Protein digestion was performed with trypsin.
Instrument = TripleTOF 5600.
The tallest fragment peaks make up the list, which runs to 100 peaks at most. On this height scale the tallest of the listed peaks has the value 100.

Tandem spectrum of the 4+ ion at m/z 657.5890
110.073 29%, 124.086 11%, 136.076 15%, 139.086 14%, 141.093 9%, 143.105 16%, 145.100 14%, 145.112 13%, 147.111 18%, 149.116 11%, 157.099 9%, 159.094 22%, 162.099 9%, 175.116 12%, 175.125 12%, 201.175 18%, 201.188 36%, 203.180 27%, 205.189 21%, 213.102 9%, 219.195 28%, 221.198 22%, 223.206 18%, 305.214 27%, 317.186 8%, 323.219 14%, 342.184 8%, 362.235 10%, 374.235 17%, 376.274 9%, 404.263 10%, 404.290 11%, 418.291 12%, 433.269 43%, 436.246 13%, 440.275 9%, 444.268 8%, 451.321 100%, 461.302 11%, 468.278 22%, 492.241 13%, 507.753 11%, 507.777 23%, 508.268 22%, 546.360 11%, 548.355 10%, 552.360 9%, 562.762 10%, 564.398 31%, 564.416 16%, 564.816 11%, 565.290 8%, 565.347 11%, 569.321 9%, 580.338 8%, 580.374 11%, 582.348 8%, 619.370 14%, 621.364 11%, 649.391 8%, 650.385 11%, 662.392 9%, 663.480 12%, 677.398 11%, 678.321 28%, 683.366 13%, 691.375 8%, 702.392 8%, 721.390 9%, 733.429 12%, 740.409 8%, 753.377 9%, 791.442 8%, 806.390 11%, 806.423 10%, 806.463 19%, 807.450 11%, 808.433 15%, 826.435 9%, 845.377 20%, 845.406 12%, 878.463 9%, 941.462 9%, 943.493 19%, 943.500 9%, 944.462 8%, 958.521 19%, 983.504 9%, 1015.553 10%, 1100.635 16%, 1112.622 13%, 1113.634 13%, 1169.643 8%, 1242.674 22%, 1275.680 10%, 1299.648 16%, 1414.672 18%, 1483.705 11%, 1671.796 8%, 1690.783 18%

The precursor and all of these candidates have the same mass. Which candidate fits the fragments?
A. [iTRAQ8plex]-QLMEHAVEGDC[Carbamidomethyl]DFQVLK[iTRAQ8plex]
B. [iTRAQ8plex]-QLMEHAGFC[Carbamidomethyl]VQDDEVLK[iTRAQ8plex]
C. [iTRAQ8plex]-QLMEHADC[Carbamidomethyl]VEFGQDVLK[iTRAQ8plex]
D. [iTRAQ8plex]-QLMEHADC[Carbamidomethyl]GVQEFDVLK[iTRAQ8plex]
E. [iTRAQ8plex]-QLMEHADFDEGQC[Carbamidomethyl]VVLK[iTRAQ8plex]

A fits best. Totals of matched b and y ions: 12 for A, 9 for B, 10 for C, 10 for D and 10 for E.

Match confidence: 99%
Marked peaks:
y1 +K[iTRAQ8plex] 451.321
y2 +L 564.398
y3 +V 663.480
b1 +[iTRAQ8plex]-Q 433.269
b2 +L 546.360
b3 +M 677.398
b4 +E 806.423
b5 +H 943.500
b6²⁺ +A 507.777
b9 +VEG 1299.648
b10 +D 1414.672
b12²⁺ +C[Carbamidomethyl]D 845.377
a3 649.391
immonium H 110.073
tag ion 305.214